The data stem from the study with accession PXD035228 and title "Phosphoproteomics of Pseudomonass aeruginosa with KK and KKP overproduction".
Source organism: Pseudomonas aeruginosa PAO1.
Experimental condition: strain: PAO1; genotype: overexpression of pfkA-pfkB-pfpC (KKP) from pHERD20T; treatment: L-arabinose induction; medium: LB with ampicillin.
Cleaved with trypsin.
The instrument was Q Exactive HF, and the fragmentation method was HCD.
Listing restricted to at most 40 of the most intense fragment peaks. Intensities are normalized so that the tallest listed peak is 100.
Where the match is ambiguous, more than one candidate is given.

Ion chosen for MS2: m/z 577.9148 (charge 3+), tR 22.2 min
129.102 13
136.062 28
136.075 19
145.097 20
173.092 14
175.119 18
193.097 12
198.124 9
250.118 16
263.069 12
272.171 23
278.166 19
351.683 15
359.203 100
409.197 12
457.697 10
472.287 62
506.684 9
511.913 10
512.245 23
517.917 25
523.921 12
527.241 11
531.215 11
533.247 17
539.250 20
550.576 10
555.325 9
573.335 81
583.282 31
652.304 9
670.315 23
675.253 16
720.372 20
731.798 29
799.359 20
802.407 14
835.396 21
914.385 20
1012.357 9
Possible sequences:
- GAS[Phospho]KGEASEDM[Oxidation]TISPR: 0.95
- GASKGEAS[Phospho]EDM[Oxidation]TISPR: 0.05
These differ only in where the modification sits.
Elemental formula: C65H111N20O31PS | Calculated mass: 1730.7182 Da | Precursor error: +2.5 ppm | Share of listed intensity explained: 64% | Cleavages seen: 7 of 15 | From protein: Probable ClpA/B protease ATP binding subunit (PA0459, Q9I659)
Annotation (best match): y_1 at 175.119; y_2 at 272.171; y_3 at 359.203; y_4 at 472.287; y_5 at 573.335; y_6 at 720.372; y_7 at 835.396; b_10 at 1012.357; b_10(2+) at 506.684; y_5-H2O at 555.325; y_5-H2O(2+) at 278.166; y_6-H2O(2+) at 351.683; y_7-H2O(2+) at 409.197; b_6-H3PO4 at 512.245; b_7-H3PO4 at 583.282; b_8-H3PO4 at 670.315; b_9-H3PO4 at 799.359; b_10-H3PO4 at 914.385; b_10-H3PO4(2+) at 457.697; b_11-H3PO4(2+) at 531.215; int DM[Oxidation] at 263.069